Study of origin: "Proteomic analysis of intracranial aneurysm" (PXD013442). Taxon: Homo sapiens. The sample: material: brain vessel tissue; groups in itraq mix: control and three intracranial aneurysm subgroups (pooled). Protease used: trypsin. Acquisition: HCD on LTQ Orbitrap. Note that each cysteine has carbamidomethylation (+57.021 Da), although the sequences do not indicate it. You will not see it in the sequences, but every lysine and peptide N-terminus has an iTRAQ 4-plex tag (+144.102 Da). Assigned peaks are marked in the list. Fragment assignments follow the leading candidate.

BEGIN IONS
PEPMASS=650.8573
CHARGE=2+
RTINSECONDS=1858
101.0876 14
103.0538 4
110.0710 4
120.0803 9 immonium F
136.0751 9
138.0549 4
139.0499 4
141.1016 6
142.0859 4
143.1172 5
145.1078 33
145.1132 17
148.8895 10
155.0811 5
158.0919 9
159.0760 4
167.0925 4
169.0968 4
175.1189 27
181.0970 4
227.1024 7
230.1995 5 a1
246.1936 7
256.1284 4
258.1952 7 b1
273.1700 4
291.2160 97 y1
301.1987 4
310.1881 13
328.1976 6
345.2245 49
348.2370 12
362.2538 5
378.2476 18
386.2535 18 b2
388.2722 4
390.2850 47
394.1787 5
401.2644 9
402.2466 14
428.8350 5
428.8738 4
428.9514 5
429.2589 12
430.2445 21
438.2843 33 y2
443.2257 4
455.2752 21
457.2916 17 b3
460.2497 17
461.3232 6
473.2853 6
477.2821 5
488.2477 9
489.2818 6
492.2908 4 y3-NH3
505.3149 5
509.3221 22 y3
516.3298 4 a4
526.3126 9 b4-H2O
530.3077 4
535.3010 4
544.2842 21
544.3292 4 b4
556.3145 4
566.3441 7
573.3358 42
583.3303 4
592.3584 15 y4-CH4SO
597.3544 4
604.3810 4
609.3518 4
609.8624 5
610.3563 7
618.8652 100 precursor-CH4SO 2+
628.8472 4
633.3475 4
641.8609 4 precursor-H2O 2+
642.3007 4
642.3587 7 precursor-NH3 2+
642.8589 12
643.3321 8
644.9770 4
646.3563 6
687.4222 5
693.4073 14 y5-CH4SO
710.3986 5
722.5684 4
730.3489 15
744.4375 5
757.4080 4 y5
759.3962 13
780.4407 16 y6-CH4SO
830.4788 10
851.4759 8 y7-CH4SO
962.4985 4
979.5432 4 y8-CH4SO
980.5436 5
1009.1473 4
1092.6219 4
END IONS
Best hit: IQASTM[+15.9949]AFK (almost certain, 99%)
Calculated mass: 1299.7100 Da
Explained intensity: 36%
Bonds covered: 7 of 8
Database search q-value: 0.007
Protein: Transgelin-2 (TAGLN2, P37802)
Residues: 80-88
Organism: Homo sapiens
Observed mass: 1299.700 Da
Residues the ladder does not order: T5-M6